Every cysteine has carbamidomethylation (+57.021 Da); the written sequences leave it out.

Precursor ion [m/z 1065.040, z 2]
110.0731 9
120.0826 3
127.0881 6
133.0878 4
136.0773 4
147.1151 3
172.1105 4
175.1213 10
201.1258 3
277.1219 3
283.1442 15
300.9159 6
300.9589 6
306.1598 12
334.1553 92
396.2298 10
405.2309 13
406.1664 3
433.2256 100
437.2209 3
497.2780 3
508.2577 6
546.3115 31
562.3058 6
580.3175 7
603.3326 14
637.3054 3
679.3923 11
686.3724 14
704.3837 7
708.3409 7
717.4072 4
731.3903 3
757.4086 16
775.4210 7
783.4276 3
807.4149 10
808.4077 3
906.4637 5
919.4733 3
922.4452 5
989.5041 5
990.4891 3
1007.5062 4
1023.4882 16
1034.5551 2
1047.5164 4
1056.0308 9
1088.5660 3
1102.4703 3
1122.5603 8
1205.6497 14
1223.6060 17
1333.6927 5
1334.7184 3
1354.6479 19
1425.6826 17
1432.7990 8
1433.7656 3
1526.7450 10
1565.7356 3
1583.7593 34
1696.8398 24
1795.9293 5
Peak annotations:
- y(1), 175.1213
- y(3), 437.2209
- y(4), 508.2577
- y(5), 637.3054
- y(6), 708.3409
- y(7), 807.4149
- y(8), 922.4452
- y(9), 1023.4882
- y(10), 1122.5603
- y(11), 1223.6060
- y(12), 1354.6479
- y(13), 1425.6826
- y(14), 1526.7450
- y(15), 1583.7593
- y(16), 1696.8398
- y(17), 1795.9293
- b(3), 334.1553
- b(4), 433.2256
- b(5), 546.3115
- b(6), 603.3326
- b(7), 704.3837
- b(8), 775.4210
- b(9), 906.4637
- b(10), 1007.5062
- y(15)-H2O, 1565.7356
- b(7)-H2O, 686.3724
- b(8)-H2O, 757.4086
- b(10)-H2O, 989.5041
- b(10)-NH3, 990.4891
- b(11)-H2O, 1088.5660
- a(3), 306.1598
- a(4), 405.2309
- p-H2O++, 1056.0308
- int TV, 201.1258
- H immonium, 110.0731
- F immonium, 120.0826
Match: VN[-17.0265]HVLGTAMTVTDVAEAFDR
Est. probability: 0.70
Precursor neutral mass: 2128.065 Da

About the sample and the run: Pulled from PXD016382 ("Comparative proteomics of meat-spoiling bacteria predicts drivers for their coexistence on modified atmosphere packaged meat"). enzyme=trypsin. MS instrument: Q Exactive HF-X | fragmentation: HCD.